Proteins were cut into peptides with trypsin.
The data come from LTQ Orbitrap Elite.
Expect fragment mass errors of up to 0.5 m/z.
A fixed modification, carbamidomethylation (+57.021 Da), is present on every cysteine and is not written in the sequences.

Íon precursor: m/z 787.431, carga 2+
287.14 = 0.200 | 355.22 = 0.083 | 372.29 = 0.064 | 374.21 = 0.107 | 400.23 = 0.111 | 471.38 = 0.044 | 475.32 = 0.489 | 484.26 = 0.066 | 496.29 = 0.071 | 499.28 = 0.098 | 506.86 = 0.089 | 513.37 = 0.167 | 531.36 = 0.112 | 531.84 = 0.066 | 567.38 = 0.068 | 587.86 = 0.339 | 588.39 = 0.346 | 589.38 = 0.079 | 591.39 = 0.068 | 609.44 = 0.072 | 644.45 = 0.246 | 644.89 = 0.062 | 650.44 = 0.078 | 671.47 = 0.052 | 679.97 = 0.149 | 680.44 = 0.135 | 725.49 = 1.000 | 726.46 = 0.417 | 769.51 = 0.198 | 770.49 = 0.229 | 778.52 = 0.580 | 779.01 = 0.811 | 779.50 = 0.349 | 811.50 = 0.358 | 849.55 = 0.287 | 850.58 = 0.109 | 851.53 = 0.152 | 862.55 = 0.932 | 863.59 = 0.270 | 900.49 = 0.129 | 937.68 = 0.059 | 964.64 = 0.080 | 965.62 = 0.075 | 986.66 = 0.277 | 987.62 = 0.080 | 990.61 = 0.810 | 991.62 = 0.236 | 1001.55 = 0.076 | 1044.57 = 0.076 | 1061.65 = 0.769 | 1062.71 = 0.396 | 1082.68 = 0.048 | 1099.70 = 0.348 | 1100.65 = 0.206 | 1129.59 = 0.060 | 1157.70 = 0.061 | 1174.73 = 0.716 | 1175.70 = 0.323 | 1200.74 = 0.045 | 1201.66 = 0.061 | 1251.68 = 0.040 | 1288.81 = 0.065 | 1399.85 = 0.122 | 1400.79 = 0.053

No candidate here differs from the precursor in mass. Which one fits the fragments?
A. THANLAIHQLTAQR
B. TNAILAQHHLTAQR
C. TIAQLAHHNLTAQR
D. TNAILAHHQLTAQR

It is B, TNAILAQHHLTAQR. Ion matches (b and y): 8 for A, 20 for B, 10 for C and 17 for D.

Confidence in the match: 99%
Annotated peaks:
b3: 287.14
a4: 372.29
y3: 374.21
b4: 400.23
y4: 475.32
b5-NH3: 496.29
b5: 513.37
y9^2: 531.36
b6-NH3: 567.38
y10^2: 587.86
y5: 588.39
y5 M+1: 589.38
y11^2: 644.45
y12^2: 679.97
y6: 725.49
y6 M+1: 726.46
p-H2O^2: 778.52
b8: 849.55
b8 M+1: 850.58
y7: 862.55
y7 M+1: 863.59
b9: 986.66
b9 M+1: 987.62
y8: 990.61
y8 M+1: 991.62
y9-NH3: 1044.57
y9: 1061.65
y9 M+1: 1062.71
b10-NH3: 1082.68
b10: 1099.70
b10 M+1: 1100.65
y10-NH3: 1157.70
y10: 1174.73
y10 M+1: 1175.70
b11: 1200.74
b13: 1399.85
b13 M+1: 1400.79